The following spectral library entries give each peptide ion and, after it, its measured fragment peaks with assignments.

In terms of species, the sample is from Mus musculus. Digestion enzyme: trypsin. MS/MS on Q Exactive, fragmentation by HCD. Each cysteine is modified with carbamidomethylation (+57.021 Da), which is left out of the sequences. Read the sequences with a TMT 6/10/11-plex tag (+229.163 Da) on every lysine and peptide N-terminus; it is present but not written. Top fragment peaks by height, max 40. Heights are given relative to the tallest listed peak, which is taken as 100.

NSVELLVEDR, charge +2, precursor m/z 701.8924
112.087	7	imm. R-NH3
116.071	11	?
158.056	6	?
158.093	19	y1-NH3
175.119	100	y1
176.160	6	?
188.160	8	?
230.171	66	whole tag
273.119	9	y2-NH3
290.146	40	y2
316.219	7	a1
323.235	9	?
344.214	18	b1
347.198	10	?
359.213	8	?
376.276	10	?
400.194	32	?
403.251	10	a2
430.251	6	?
431.247	20	b2
489.362	8	?
501.287	7	?
530.314	14	b3
531.261	7	?
577.319	6	?
646.289	9	?
659.357	50	b4
678.363	6	?
681.709	12	?
687.371	7	?
693.385	6	p-NH3++
699.420	7	?
744.428	11	y6
772.441	39	b5
885.525	28	b6
984.592	7	b7
1059.566	6	y9
1228.650	6	?
1245.649	14	?
1246.652	15	?
Estimated confidence: 0.99